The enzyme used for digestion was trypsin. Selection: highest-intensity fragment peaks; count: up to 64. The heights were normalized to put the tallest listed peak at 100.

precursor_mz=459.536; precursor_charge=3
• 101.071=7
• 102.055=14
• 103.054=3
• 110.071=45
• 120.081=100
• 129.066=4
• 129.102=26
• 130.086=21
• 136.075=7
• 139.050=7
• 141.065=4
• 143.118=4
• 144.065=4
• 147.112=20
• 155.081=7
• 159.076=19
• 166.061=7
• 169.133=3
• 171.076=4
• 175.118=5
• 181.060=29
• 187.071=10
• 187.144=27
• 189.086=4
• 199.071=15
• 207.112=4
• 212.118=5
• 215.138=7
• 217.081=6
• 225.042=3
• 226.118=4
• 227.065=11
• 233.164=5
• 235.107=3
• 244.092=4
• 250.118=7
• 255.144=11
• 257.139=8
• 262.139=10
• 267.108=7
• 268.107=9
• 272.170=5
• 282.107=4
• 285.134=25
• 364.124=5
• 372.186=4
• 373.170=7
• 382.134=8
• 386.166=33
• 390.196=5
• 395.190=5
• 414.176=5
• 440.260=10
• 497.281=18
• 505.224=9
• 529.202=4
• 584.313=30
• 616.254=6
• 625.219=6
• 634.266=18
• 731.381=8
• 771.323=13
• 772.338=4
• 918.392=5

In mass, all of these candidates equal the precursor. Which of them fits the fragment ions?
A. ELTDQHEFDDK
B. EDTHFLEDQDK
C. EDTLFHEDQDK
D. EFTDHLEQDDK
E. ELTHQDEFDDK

Answer: C (EDTLFHEDQDK). Totals of matched b and y ions: 4 for A, 5 for B, 8 for C, 5 for D and 3 for E.

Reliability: very strong, 99%
Identified fragments:
mz,ion
120.081,F immonium
110.071,H immonium
386.166,y6^2
187.144,internal-TL-CO
129.102,y1-H2O
285.134,internal-FH
130.086,y1-NH3
147.112,y1
634.266,y5
102.055,a1
771.323,y6
227.065,b2-H2O
262.139,y2
505.224,y4
257.139,internal-FH-CO
382.134,internal-HED
373.170,y3-NH3
267.108,internal-HE
101.071,Q immonium
215.138,internal-TL
217.081,a2
616.254,y5-H2O
918.392,y7
390.196,y3
364.124,internal-HED-H2O
414.176,internal-FHE
244.092,internal-DQ
529.202,internal-FHED
372.186,y3-H2O